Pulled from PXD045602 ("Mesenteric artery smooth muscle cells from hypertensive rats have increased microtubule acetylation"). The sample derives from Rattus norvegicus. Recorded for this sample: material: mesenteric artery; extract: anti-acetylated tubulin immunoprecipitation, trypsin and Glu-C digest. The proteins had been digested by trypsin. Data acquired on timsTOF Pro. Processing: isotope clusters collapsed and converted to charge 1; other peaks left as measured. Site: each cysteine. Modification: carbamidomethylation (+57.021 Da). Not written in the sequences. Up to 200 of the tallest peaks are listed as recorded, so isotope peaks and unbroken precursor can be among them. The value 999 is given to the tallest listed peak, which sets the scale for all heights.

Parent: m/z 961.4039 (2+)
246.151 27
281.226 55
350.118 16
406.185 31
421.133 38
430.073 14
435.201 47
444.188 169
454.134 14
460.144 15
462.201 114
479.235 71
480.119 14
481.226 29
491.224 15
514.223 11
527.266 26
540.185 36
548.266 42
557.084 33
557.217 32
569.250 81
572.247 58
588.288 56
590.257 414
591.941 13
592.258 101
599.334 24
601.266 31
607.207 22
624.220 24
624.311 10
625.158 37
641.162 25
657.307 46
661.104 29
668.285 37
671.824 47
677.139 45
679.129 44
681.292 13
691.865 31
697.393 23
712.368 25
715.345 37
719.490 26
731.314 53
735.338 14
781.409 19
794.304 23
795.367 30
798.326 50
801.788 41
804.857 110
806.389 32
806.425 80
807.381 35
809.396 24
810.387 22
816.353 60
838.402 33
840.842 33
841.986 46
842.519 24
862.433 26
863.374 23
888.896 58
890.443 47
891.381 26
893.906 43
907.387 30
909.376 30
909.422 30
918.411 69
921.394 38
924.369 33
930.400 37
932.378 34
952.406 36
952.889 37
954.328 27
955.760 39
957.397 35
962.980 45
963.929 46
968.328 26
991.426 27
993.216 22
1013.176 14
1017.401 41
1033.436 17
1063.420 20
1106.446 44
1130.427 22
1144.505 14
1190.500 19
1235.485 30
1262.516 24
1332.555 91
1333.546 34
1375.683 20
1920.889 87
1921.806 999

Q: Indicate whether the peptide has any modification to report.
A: Affirmative: oxidation on M1.

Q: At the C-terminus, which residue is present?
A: Arginine, R.

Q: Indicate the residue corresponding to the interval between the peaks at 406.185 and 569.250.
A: The gap is 163.065, which matches tyrosine (Y), residue mass 163.063.

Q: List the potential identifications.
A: M(+15.99)NSLQPEDTGTYYCAR, probability 0.99

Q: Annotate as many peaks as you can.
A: 246.151 y2+, 406.185 y3+, 569.250 y4+, 991.426 y8+, 1106.446 y9+, 1235.485 y10+, 1332.555 y11+, 462.201 b4+, 590.257 b5+, 816.353 b7+, 1190.500 b11+, 444.188 b4-H2O+, 572.247 b5-H2O+, 952.406 precursor-H2O++, 952.889 precursor-NH3++, 1921.806 precursor+

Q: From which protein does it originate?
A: Ig-like domain-containing protein (A0ABK0L7A2), residues 82 to 97.

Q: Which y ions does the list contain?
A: y2, y3, y4, y8, y9, y10 and y11.